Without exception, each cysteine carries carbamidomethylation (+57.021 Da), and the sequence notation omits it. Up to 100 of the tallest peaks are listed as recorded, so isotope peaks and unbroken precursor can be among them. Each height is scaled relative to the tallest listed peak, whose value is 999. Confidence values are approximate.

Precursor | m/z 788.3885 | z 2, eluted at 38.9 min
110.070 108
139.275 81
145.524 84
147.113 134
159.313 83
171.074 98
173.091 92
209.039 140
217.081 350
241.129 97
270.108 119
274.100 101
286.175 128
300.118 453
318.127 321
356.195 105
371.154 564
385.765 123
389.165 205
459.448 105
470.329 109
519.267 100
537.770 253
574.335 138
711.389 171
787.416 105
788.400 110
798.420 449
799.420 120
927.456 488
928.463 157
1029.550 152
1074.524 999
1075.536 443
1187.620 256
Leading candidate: TDTAIFESHGQTIR (prob. 99%)
Error: -4.1 ppm; Matched intensity: 76%; Cleavages seen: 8 of 13; Organism: Nitrospira moscoviensis; Order not shown by the fragments: T1-D2, G10-R14
Fragment ions:
mz,ion
1074.524,y9
371.154,b4-H2O
927.456,y8
300.118,b3-H2O
798.420,y7
1075.536,y9+i
217.081,b2
318.127,b3
1187.620,y10
537.770,y9²⁺
389.165,b4
711.389,y6
928.463,y8+i
574.335,y5
286.175,internal-TAI
799.420,y7+i
110.070,H immonium
173.091,internal-TA

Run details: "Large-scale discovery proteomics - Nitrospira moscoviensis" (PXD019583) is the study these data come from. The analysed material came from Nitrospira moscoviensis. Sample details: run type: fraction series; strain: M-1; genome: NZ_CP011801.1; material: cells; medium: NOB mineral salts medium with nitrite; setting: membrane bioreactor, steady state; extract: soluble protein fraction, high pH reversed-phase fractionated; fraction: high pH fraction 8. The peptides result from digestion with trypsin. The instrument was Q Exactive.